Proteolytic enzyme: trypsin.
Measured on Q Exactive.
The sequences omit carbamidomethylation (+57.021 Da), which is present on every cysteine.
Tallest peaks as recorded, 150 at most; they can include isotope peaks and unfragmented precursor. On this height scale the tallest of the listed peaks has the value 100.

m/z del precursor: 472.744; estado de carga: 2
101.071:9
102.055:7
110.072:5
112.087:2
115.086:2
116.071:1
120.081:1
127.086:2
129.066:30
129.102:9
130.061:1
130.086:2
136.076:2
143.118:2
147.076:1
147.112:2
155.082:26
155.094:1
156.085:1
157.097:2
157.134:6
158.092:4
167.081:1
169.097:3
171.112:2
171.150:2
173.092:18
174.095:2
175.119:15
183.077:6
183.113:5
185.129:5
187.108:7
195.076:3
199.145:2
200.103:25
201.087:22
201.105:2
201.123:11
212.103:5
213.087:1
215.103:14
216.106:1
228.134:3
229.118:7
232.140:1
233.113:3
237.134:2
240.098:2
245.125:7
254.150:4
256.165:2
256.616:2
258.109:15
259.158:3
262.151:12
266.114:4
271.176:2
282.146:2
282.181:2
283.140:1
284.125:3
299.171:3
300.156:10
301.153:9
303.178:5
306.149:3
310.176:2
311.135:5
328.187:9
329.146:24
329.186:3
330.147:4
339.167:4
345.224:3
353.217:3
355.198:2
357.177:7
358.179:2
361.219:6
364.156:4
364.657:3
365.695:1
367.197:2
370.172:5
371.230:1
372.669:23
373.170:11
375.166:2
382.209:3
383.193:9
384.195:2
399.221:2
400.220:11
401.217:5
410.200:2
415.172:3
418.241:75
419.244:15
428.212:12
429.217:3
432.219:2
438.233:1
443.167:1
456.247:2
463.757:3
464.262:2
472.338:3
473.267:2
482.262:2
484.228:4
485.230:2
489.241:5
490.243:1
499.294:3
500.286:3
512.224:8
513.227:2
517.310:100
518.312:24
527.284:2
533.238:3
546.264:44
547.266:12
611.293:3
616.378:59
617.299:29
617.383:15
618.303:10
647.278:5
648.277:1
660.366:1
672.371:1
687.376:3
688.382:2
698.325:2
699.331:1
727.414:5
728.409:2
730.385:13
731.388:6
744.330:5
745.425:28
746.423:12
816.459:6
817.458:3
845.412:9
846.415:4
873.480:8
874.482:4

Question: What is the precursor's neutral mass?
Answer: M = (m/z − 1.00728) × 2 = 943.473 Da.

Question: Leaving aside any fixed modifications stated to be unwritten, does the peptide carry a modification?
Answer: No reportable modification.

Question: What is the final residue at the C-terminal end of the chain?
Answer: R (arginine).

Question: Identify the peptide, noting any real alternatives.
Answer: VDLAGGEAGR
Assignment confidence: firm

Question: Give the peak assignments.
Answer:
102.055	imm. E
112.087	imm. R-NH3
158.092	y1-NH3
175.119	y1
187.108	a2
215.103	b2
216.106	b2 M+1
232.140	y2
245.125	y5++
303.178	y3
310.176	b3-H2O
328.187	b3
365.695	y8++
371.230	a4
399.221	b4
432.219	y4
438.233	b5-H2O
456.247	b5
489.241	y5
490.243	y5 M+1
546.264	y6
547.266	y6 M+1
617.299	y7
618.303	y7 M+1
730.385	y8
731.388	y8 M+1
845.412	y9
846.415	y9 M+1

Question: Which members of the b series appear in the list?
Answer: b2, b3, b4 and b5.

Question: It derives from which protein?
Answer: ProQ/FINO family protein (C7S16_4218, A0AAW9CVZ5, Burkholderia thailandensis), residues 114 to 123.